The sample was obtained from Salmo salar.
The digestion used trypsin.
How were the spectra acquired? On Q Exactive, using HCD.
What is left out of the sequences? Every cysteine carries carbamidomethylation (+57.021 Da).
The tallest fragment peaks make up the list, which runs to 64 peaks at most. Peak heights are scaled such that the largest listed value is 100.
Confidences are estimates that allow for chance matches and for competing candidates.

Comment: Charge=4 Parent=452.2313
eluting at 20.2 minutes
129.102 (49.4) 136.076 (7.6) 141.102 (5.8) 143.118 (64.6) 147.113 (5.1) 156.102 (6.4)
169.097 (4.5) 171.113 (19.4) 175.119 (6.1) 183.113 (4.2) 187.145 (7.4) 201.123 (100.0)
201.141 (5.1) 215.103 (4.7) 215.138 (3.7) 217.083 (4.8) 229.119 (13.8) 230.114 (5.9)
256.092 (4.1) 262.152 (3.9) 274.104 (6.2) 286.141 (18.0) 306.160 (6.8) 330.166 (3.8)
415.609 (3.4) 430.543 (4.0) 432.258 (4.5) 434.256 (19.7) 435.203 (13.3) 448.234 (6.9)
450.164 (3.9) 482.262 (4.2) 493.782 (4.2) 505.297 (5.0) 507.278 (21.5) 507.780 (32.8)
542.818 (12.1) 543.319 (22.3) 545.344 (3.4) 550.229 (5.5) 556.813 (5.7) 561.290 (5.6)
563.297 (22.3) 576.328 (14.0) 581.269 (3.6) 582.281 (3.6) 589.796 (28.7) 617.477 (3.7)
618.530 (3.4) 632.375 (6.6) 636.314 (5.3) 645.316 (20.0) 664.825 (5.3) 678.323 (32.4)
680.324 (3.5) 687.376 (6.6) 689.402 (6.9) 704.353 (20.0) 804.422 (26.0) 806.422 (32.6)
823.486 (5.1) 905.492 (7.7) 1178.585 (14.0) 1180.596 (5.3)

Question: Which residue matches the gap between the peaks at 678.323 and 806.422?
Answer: The gap equals 128.099 and corresponds to lysine (K), which has a residue mass of 128.095.

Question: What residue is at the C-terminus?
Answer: Lysine [K].

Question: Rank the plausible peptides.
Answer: AVDITQGSEVKDEMRK
ID confidence: near certain, 99%
Next best: -

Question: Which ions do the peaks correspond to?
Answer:
129.102,y1-H2O
143.118,a2
147.113,y1
171.113,b2
256.092,int. GSE-H2O
274.104,int. GSE
286.141,b3
330.166,int. DIT
434.256,y3
482.262,b5-H2O
561.290,y9++
563.297,y4
589.796,y10++
645.316,y11-NH3++
678.323,y5
704.353,y12++
806.422,y6
905.492,y7
1178.585,y10

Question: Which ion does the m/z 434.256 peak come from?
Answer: Ion: y3. m/z: 434.256. Corresponds to the last 3 residues (MRK), charge 1+.

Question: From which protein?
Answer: SH3 domain-binding glutamic acid-rich-like protein 3 (SH3L3, B5X6G0), residues 36 to 51.

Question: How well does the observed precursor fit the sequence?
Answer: Expected m/z 452.2320; deviation -1.6 ppm.

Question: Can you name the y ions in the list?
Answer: y1, y3, y4, y5, y6, y7, y9, y10 and y12.